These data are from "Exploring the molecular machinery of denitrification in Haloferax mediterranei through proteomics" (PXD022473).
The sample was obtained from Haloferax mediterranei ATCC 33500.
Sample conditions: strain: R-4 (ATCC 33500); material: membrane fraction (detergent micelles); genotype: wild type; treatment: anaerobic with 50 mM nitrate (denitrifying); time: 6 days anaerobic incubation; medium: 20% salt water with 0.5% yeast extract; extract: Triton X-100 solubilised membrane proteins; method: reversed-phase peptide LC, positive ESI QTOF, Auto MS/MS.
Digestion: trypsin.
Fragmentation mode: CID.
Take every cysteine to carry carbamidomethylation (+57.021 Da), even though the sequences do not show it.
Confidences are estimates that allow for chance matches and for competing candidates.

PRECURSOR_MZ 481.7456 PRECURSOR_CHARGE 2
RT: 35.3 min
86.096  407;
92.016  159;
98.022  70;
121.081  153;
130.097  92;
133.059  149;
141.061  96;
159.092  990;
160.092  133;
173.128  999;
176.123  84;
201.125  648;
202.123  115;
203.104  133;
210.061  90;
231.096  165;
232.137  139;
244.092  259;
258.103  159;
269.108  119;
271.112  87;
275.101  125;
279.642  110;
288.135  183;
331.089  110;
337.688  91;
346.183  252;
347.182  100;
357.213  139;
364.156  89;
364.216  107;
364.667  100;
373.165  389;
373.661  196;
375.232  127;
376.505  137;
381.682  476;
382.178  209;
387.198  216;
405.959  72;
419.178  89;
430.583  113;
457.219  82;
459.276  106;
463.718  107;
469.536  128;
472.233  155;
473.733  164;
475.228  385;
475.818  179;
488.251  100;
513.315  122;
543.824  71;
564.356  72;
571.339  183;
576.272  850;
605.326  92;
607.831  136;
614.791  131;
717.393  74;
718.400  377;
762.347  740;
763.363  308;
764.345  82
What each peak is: [(173.128, "a2"), (159.092, "immonium W"), (576.272, "y6"), (762.347, "y7"), (201.125, "b2"), (381.682, "y7++"), (86.096, "immonium L/I"), (373.165, "y7-NH3++"), (475.228, "y5"), (244.092, "int EGG"), (346.183, "y4"), (387.198, "b3"), (288.135, "int WT"), (231.096, "int TE"), (232.137, "y2"), (203.104, "int TE-CO"), (488.251, "b4"), (457.219, "y5-H2O")]
Proposed peptide: SLWTEGGGR
Estimated probability: 90%
Not ruled out: none in contention
Modified residues: none
Molecular formula: C41H63N13O14
Theoretical neutral mass: 961.4617 Da
Precursor error: +15.5 ppm
Explained intensity: 56%
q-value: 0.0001
Protein match: Respiratory nitrate reductase subunit beta (narH, I3R9M8)
Location: 41-49
Species: Haloferax mediterranei